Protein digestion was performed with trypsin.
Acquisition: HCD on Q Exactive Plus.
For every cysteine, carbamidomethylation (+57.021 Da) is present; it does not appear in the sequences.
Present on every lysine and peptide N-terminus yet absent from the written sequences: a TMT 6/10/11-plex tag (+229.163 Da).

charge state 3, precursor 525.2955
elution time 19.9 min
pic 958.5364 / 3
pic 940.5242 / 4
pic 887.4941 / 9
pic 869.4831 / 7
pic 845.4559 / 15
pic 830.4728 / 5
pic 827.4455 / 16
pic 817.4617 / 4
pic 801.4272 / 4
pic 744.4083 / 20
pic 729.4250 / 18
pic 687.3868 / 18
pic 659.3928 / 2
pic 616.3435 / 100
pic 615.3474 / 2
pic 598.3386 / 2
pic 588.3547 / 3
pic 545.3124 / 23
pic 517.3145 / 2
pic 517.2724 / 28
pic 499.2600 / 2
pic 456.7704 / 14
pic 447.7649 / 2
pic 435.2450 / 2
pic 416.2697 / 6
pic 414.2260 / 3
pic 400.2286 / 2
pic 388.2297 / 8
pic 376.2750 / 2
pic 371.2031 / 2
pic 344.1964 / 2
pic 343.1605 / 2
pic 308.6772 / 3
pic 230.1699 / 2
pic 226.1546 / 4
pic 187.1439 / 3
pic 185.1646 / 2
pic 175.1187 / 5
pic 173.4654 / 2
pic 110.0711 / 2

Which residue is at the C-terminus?
R, arginine.

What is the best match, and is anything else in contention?
SVEAAGTIVENVR, 99%

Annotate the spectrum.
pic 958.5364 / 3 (b8+)
pic 940.5242 / 4 (b8-H2O+)
pic 887.4941 / 9 (y8+)
pic 869.4831 / 7 (y8-H2O+)
pic 845.4559 / 15 (b7+)
pic 830.4728 / 5 (y7+)
pic 827.4455 / 16 (b7-H2O+)
pic 817.4617 / 4 (a7+)
pic 801.4272 / 4 (?)
pic 744.4083 / 20 (b6+)
pic 729.4250 / 18 (y6+)
pic 687.3868 / 18 (b5+)
pic 659.3928 / 2 (a5+)
pic 616.3435 / 100 (b4+)
pic 615.3474 / 2 (?)
pic 598.3386 / 2 (b4-H2O+)
pic 588.3547 / 3 (a4+)
pic 545.3124 / 23 (b3+)
pic 517.3145 / 2 (a3+)
pic 517.2724 / 28 (y4+)
pic 499.2600 / 2 (y4-H2O+)
pic 456.7704 / 14 (?)
pic 447.7649 / 2 (?)
pic 435.2450 / 2 (y8-H2O++)
pic 416.2697 / 6 (b2+)
pic 414.2260 / 3 (?)
pic 400.2286 / 2 (?)
pic 388.2297 / 8 (y3+)
pic 376.2750 / 2 (?)
pic 371.2031 / 2 (y3-NH3+)
pic 344.1964 / 2 (?)
pic 343.1605 / 2 (int(VEN))
pic 308.6772 / 3 (y5++)
pic 230.1699 / 2 (tag ion)
pic 226.1546 / 4 (?)
pic 187.1439 / 3 (?)
pic 185.1646 / 2 (?)
pic 175.1187 / 5 (y1+)
pic 173.4654 / 2 (?)
pic 110.0711 / 2 (?)

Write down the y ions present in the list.
y1, y3, y4, y5, y6, y7 and y8.

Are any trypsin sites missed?
No missed cleavages.